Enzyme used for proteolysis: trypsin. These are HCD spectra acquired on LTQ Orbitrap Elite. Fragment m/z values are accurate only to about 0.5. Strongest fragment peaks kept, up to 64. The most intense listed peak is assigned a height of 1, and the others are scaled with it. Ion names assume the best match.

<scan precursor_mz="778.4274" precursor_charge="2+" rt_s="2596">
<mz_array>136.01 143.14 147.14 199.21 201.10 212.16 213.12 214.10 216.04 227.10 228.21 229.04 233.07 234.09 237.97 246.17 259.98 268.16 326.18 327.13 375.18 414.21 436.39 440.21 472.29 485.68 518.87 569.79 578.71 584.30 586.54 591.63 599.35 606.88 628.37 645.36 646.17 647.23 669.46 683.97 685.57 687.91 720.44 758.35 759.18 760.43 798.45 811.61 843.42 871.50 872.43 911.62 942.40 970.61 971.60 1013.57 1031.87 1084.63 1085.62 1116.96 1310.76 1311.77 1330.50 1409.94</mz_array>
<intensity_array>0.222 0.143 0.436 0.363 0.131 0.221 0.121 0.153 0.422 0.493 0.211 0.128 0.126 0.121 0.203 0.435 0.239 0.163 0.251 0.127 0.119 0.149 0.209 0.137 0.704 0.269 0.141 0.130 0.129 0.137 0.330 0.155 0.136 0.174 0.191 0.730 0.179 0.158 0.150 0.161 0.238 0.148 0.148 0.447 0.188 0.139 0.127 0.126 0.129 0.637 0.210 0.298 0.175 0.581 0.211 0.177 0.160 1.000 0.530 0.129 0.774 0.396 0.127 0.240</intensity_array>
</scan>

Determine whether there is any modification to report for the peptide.
Yes, this peptide carries cyclisation to pyroglutamate on the N-terminus.

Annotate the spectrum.
147.14 = y1 | 246.17 = y2 | 375.18 = y3 | 472.29 = y4 | 586.54 = y5 | 685.57 = y6 | 798.45 = y7 | 911.62 = y8 | 268.16 = b2 | 645.36 = b5 | 758.35 = b6 | 871.50 = b7 | 436.39 = b7(2+) | 970.61 = b8 | 1084.63 = b9 | 1310.76 = b11 | 1409.94 = b12 | 414.21 = b3-17 | 628.37 = b5-17 | 136.01 = Y immonium | 646.17 = b5 13C | 759.18 = b6 13C | 872.43 = b7 13C | 971.60 = b8 13C | 1085.62 = b9 13C | 1311.77 = b11 13C

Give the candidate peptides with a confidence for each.
(pyro)-QRYVDLIVNPEVK, probability 99%

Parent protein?
Lysine--tRNA ligase (lysS, B8I5W4, Ruminiclostridium cellulolyticum), residues 164 to 176.

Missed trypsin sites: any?
The enzyme failed to cut after R2, giving a count of 1.